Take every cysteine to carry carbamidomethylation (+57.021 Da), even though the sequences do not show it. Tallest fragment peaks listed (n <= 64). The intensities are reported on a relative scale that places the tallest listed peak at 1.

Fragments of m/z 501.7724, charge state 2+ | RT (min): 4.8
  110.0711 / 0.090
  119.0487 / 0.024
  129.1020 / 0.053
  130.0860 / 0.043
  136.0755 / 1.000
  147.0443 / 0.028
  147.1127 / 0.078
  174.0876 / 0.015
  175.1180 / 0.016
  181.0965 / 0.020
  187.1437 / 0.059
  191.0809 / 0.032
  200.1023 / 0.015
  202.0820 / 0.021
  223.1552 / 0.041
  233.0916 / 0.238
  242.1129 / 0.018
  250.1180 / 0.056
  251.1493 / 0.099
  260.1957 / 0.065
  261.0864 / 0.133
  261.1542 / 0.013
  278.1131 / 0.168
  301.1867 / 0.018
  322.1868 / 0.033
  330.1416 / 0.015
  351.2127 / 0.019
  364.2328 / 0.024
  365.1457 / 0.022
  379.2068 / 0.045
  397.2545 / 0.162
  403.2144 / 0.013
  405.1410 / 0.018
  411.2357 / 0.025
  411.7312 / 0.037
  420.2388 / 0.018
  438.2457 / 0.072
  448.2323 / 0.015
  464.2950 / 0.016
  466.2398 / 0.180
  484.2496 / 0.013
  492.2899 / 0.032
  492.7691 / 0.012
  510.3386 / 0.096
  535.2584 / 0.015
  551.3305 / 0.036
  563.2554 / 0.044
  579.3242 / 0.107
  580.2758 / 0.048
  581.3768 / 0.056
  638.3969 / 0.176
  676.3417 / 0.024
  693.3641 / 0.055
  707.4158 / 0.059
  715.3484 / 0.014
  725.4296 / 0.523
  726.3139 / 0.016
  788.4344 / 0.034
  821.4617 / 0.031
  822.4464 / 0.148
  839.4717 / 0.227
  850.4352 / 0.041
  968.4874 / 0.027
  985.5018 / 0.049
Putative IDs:
1. YNSGALHIK 99%
Modifications: none
Formula: C45H71N13O13
Calculated mass: 1001.5294 Da
Mass error: +0.8 ppm
Matched intensity: 72%
Residues whose order the peaks leave open: none
Assigned peaks:
  110.0711 / 0.090 <imm. H>
  119.0487 / 0.024 <none>
  129.1020 / 0.053 <y1-H2O>
  130.0860 / 0.043 <y1-NH3>
  136.0755 / 1.000 <imm. Y>
  147.0443 / 0.028 <none>
  147.1127 / 0.078 <y1>
  174.0876 / 0.015 <NS-CO internal>
  175.1180 / 0.016 <none>
  181.0965 / 0.020 <none>
  187.1437 / 0.059 <none>
  191.0809 / 0.032 <none>
  200.1023 / 0.015 <none>
  202.0820 / 0.021 <NS internal>
  223.1552 / 0.041 <LH-CO internal>
  233.0916 / 0.238 <none>
  242.1129 / 0.018 <none>
  250.1180 / 0.056 <a2>
  251.1493 / 0.099 <LH internal>
  260.1957 / 0.065 <y2>
  261.0864 / 0.133 <b2-NH3>
  261.1542 / 0.013 <none>
  278.1131 / 0.168 <b2>
  301.1867 / 0.018 <none>
  322.1868 / 0.033 <ALH internal>
  330.1416 / 0.015 <NSGA internal>
  351.2127 / 0.019 <none>
  364.2328 / 0.024 <LHI internal>
  365.1457 / 0.022 <b3>
  379.2068 / 0.045 <GALH internal>
  397.2545 / 0.162 <y3>
  403.2144 / 0.013 <none>
  405.1410 / 0.018 <b4-NH3>
  411.2357 / 0.025 <y8-H2O++>
  411.7312 / 0.037 <none>
  420.2388 / 0.018 <y8++>
  438.2457 / 0.072 <none>
  448.2323 / 0.015 <none>
  464.2950 / 0.016 <none>
  466.2398 / 0.180 <none>
  484.2496 / 0.013 <none>
  492.2899 / 0.032 <none>
  492.7691 / 0.012 <parent-H2O++>
  510.3386 / 0.096 <y4>
  535.2584 / 0.015 <none>
  551.3305 / 0.036 <none>
  563.2554 / 0.044 <none>
  579.3242 / 0.107 <none>
  580.2758 / 0.048 <none>
  581.3768 / 0.056 <y5>
  638.3969 / 0.176 <y6>
  676.3417 / 0.024 <none>
  693.3641 / 0.055 <none>
  707.4158 / 0.059 <y7-H2O>
  715.3484 / 0.014 <none>
  725.4296 / 0.523 <y7>
  726.3139 / 0.016 <b7-NH3>
  788.4344 / 0.034 <none>
  821.4617 / 0.031 <y8-H2O>
  822.4464 / 0.148 <y8-NH3>
  839.4717 / 0.227 <y8>
  850.4352 / 0.041 <none>
  968.4874 / 0.027 <none>
  985.5018 / 0.049 <none>

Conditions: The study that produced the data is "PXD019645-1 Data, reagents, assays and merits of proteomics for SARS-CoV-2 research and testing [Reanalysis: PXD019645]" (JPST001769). Digestion: trypsin. The spectra were recorded on Orbitrap Fusion Lumos.